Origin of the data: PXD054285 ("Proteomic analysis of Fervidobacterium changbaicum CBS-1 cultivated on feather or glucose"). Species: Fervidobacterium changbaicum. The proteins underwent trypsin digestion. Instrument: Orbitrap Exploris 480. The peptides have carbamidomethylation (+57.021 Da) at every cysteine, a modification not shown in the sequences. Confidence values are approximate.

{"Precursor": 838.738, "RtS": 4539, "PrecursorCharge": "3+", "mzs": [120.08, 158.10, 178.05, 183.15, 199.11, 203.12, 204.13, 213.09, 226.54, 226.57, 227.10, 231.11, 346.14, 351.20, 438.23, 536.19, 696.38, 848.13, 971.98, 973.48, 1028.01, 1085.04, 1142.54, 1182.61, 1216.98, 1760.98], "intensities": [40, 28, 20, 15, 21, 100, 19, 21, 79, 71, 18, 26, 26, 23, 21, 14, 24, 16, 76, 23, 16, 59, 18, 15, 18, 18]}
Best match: MVDPEPFDRPYGLSSQSGLSFGK
Estimated probability: 90%
Could also be: none close
Molecular formula: C112H168N28O36S; Calculated mass: 2513.1897 Da; Share of listed intensity explained: 59%; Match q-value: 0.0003; Measured neutral mass: 2513.192 Da
Fragment ions: imm. F = 120.08, int PE-28 = 199.11, a2 = 203.12, y2 = 204.13, int DP = 213.09, int PE = 227.10, b2 = 231.11, b3 = 346.14, y3 = 351.20, y4 = 438.23, y18^2+ = 971.98, y19-17^2+ = 1028.01, y20^2+ = 1085.04, y21^2+ = 1142.54